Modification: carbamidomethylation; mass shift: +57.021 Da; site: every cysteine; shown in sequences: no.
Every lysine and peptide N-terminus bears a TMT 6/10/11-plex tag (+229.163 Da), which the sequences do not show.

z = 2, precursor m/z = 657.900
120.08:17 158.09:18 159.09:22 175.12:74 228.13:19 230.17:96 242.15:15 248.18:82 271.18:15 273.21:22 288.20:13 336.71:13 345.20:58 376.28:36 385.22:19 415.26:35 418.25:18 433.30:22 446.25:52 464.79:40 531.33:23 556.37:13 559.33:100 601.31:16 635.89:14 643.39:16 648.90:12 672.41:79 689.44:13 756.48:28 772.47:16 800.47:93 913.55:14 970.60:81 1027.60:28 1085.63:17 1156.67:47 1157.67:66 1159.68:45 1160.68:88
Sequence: DTILQLNLR
Conf.: 0.99
Modified residues: only the fixed ones | Matched intensity: 59% | From protein: Guanine nucleotide-binding protein subunit alpha-14 (GNA14, O95837) | Residues: 342-350 | Precursor neutral mass: 1313.785 Da | Order not shown by the fragments: none
Assignments: 158.09 is y1-NH3, 175.12 is y1, 228.13 is int LN, 230.17 is intact tag, 242.15 is int LQ, 271.18 is y2-NH3, 288.20 is y2, 345.20 is b1, 385.22 is y3-NH3, 418.25 is a2, 446.25 is b2, 531.33 is a3, 559.33 is b3, 643.39 is y5, 648.90 is parent-H2O(2+), 672.41 is b4, 756.48 is y6, 772.47 is a5, 800.47 is b5, 913.55 is b6, 970.60 is y8, 1027.60 is b7

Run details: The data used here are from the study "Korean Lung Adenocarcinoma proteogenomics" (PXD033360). Sample origin: Homo sapiens. Experimental condition: material: lung tissue; clinical group: never-smoker lung adenocarcinoma without EGFR or ALK alteration; extract: tryptic peptides, high-pH reversed-phase fraction, global proteome; fraction: 8. The digesting enzyme was trypsin. Fragmentation: HCD; instrument: Q Exactive.